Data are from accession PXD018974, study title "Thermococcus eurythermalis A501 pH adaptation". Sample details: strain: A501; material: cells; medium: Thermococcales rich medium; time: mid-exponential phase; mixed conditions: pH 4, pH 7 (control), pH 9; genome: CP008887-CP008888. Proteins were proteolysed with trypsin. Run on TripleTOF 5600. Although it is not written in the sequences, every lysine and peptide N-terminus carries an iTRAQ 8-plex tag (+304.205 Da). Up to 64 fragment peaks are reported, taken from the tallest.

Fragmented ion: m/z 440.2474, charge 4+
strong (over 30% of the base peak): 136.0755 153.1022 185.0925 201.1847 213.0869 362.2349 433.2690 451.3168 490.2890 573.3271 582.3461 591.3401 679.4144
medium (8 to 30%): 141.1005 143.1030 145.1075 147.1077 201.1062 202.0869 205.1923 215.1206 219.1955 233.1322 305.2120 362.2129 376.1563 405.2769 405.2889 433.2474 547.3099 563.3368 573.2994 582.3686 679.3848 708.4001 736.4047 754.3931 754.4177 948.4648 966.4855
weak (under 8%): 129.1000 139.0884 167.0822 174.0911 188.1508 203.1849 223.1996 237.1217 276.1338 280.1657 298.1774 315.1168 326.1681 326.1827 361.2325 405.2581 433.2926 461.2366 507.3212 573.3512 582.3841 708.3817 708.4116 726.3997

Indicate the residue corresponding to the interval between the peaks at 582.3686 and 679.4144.
The gap is 97.0458, which matches proline (P), residue mass 97.0528.

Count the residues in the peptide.
Number of residues: 11.

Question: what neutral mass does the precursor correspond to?
It comes to 1756.960 Da, via (m/z − 1.00728) × 4.

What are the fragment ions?
y_1 at 451.32, y_2 at 582.37, y_3 at 679.41, b_1 at 362.23, b_2 at 433.27, b_3 at 490.29, b_4 at 591.34, b_5 at 754.39, b_7 at 966.49, b_4-H2O at 573.33, b_5-H2O at 736.40, b_7-H2O at 948.46, a_2 at 405.28, a_4 at 563.34, a_5 at 726.40, internal PD-CO at 185.09, internal PD at 213.09, internal PDI at 326.17, internal YPD at 376.16, imm Y at 136.08, whole tag at 305.21

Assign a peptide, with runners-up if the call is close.
GAGTYPDIPMK
Certainty: 0.99

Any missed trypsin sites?
No missed sites.

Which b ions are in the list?
b1, b2, b3, b4, b5 and b7.